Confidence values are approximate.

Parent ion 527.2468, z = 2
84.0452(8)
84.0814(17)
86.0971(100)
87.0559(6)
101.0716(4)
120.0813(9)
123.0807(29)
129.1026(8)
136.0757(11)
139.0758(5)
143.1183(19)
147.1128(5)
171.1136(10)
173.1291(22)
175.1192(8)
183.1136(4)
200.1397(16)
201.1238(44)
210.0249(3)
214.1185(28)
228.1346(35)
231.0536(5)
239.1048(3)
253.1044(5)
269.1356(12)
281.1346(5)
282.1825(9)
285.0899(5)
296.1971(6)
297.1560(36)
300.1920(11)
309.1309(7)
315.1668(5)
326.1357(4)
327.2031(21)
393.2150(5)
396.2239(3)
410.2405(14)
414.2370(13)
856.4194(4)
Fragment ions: -
Candidate peptides: none found

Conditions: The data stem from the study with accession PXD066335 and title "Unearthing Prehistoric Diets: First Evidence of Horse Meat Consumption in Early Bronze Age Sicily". Organism of origin: Homo sapiens. Protease: trypsin. Instrument for these spectra: Q Exactive Plus. Processing: isotope clusters collapsed and converted to charge 1; other peaks left as measured.